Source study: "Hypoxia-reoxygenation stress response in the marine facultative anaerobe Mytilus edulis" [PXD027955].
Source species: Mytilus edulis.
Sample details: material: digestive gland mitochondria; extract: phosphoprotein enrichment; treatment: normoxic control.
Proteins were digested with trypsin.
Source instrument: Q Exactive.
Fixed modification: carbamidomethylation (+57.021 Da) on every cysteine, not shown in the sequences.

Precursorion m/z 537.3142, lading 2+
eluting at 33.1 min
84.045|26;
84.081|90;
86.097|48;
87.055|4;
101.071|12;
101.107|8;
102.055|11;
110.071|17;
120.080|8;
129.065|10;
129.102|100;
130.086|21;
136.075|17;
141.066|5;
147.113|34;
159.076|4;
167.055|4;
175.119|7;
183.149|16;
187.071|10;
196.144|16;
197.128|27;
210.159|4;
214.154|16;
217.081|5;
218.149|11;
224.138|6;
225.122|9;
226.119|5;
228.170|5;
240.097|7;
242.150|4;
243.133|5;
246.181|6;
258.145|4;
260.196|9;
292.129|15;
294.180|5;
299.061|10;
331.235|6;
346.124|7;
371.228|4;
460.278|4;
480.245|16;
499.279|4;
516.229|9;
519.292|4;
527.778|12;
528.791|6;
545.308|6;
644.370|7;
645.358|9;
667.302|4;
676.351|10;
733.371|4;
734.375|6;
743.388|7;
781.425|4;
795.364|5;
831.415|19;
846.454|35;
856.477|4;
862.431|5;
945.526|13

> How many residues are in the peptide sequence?
Residues: 10.

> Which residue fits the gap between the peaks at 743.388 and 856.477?
They sit 113.089 apart, and that matches leucine or isoleucine (L/I) (residue mass 113.084).

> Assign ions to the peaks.
y1 = 147.113, y2 = 218.149, y3 = 331.235, y4 = 460.278, y6 = 676.351, y8 = 846.454, y9 = 945.526, b2 = 228.170, b7 = 743.388, b8 = 856.477, y1-H2O = 129.102, y1-NH3 = 130.086, b2-H2O = 210.159, a1 = 101.107, internal GIS = 258.145, internal SEE = 346.124, imm. E-H2O = 84.045, imm. K-NH3 = 84.081, imm. L/I = 86.097, imm. E = 102.055

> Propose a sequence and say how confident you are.
KVGISEEIAK
Confidence: confident